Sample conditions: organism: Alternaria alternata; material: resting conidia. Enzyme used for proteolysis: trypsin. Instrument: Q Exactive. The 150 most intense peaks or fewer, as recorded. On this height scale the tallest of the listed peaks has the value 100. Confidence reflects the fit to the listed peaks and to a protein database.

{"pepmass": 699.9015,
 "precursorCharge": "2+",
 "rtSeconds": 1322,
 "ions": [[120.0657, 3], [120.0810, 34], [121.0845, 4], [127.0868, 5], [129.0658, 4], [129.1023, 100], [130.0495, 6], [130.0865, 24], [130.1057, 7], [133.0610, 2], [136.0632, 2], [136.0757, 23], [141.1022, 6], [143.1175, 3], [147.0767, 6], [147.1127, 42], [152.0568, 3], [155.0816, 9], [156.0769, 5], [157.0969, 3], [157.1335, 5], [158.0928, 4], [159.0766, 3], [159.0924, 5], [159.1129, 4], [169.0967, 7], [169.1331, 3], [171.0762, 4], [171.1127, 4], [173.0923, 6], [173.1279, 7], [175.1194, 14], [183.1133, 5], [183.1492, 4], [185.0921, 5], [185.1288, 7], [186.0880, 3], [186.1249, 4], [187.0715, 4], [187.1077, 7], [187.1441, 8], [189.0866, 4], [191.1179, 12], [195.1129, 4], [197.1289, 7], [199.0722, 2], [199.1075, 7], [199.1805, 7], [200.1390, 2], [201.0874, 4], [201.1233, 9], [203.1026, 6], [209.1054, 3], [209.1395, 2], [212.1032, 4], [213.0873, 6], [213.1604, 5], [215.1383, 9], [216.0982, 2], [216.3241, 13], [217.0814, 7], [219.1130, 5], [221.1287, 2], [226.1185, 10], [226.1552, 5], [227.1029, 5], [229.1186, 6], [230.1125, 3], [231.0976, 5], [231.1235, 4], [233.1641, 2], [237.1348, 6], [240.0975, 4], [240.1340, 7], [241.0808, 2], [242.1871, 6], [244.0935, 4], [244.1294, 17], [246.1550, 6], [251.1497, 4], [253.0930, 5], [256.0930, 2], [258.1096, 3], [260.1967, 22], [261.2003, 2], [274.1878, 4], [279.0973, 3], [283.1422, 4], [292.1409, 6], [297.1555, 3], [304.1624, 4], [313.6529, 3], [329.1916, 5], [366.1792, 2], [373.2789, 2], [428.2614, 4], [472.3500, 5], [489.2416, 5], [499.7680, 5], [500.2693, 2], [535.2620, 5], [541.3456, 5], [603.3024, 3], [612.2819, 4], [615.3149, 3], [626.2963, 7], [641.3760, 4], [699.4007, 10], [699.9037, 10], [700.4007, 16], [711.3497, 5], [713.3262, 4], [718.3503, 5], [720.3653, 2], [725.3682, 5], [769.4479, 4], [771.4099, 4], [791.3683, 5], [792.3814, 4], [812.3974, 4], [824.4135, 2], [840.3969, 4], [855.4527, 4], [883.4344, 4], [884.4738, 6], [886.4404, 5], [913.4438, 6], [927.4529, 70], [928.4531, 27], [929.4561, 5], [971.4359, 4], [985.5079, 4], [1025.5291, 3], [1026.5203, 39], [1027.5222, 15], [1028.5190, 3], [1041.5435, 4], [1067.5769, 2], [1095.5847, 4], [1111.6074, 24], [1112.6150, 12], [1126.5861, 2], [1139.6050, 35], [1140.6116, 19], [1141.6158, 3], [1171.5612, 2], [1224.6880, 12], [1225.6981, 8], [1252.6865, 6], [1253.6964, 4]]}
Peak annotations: 147.1127 y1, 260.1967 y2, 373.2789 y3, 472.3500 y4, 215.1383 b2, 927.4529 b9, 1026.5203 b10, 1139.6050 b11, 1252.6865 b12, 129.1023 y1-H2O, 130.0865 y1-NH3, 242.1871 y2-H2O, 197.1289 b2-H2O, 187.1441 a2, 1111.6074 a11, 1224.6880 a12, 699.9037 p^2, 244.0935 internal EGG, 130.1057 y1-H2O 13C, 261.2003 y2 13C, 700.4007 p^2 13C, 928.4531 b9 13C, 929.4561 b9 13C2, 1027.5222 b10 13C, 1028.5190 b10 13C2, 1112.6150 a11 13C, 1140.6116 b11 13C, 1141.6158 b11 13C2, 1225.6981 a12 13C, 1253.6964 b12 13C
Assignment: ITTPREGGDVLIK
Assignment confidence: likely, 75%
Other possibilities: -